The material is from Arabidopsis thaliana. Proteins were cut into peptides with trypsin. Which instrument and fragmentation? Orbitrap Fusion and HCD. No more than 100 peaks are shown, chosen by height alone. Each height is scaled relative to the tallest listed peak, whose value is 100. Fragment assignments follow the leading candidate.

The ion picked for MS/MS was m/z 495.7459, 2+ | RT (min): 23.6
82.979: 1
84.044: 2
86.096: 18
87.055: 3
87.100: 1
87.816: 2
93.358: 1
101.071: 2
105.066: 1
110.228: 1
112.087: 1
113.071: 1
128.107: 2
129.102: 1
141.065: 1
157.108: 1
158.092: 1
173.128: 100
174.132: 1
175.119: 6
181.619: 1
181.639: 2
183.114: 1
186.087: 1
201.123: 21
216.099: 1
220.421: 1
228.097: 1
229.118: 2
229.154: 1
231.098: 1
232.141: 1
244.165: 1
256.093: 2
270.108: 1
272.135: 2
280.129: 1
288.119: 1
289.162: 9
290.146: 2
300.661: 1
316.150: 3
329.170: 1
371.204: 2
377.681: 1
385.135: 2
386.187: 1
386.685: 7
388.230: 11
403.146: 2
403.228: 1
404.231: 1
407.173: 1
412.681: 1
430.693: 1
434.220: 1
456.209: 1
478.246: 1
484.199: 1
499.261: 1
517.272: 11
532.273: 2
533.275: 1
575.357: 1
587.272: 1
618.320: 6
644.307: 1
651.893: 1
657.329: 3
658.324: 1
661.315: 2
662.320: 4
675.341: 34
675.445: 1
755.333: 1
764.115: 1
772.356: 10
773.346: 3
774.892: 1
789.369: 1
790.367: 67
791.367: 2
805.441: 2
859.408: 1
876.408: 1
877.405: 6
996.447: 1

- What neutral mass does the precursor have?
  First m/z − 1.00728, then × 2: 989.477 Da.

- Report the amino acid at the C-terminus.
  It is arginine (R).

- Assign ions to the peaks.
  y1 +R = 175.119, y2 +G = 232.141, y3 +G = 289.162, y4 +V = 388.230, y5 +E = 517.272, y6 +T = 618.320, y7 +G = 675.341, y8 +D = 790.367, b2 +SL = 201.123, b3 +D = 316.150, y1-H2O = 157.108, y1-NH3 = 158.092, y3-NH3 = 272.135, y4-NH3 = 371.204, y5-H2O = 499.261, y6-H2O 2+ = 300.661, y7-H2O = 657.329, y7-H2O 2+ = 329.170, y8-H2O = 772.356, y8-NH3 = 773.346, y8-H2O 2+ = 386.685, b2-H2O = 183.114, b5-H2O = 456.209, a2 = 173.128, internal LD = 229.118, internal TE = 231.098, internal GTE-H2O = 270.108, internal GTE = 288.119, internal DGTE = 403.146, Imm-E-H2O = 84.044, Imm-L/I = 86.096, Imm-R-NH3 = 112.087, Imm-L/I iso1 = 87.100, a2 iso1 = 174.132, y8 iso1 = 791.367

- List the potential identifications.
  SLDGTEVGGR
Match probability: 0.99

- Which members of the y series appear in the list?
  y1, y2, y3, y4, y5, y6, y7 and y8.

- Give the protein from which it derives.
  Pyruvate dehydrogenase E1 component subunit alpha (AT9943_LOCUS7, A0A7G2DRX4), residues 710 to 719; the same sequence is also encoded elsewhere (other genes: 2).

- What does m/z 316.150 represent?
  m/z 316.150 is b3: the first 3 residues (SLD), charge 1+.